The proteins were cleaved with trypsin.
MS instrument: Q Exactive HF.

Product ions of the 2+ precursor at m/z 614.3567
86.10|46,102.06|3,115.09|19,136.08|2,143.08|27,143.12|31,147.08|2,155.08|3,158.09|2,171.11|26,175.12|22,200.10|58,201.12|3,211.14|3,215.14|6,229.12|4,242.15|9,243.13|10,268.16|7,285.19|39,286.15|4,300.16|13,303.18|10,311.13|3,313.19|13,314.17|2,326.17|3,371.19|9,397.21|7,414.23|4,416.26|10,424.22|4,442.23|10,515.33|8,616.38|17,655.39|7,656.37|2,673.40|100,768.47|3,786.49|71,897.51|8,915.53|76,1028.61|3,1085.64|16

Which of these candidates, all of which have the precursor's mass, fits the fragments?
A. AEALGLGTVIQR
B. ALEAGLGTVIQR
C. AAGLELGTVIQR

AAGLELGTVIQR (C). b and y ion matches: 8 for A, 9 for B and 14 for C.

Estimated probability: 99%
Annotation: {"86.10": "Imm-L/I", "102.06": "Imm-E", "115.09": "a2+", "143.08": "b2+", "143.12": "int GL-CO", "158.09": "y1-NH3+", "171.11": "int GL", "175.12": "y1+", "200.10": "b3+", "201.12": "int TV", "215.14": "int LE-CO", "242.15": "int IQ", "243.13": "int LE", "285.19": "a4+", "286.15": "y2-NH3+", "300.16": "int GLE", "303.18": "y2+", "313.19": "b4+", "371.19": "int AGLE", "414.23": "a5+", "416.26": "y3+", "424.22": "b5-H2O+", "442.23": "b5+", "515.33": "y4+", "616.38": "y5+", "655.39": "y6-H2O+", "656.37": "y6-NH3+", "673.40": "y6+", "768.47": "y7-H2O+", "786.49": "y7+", "897.51": "y8-H2O+", "915.53": "y8+", "1028.61": "y9+", "1085.64": "y10+"}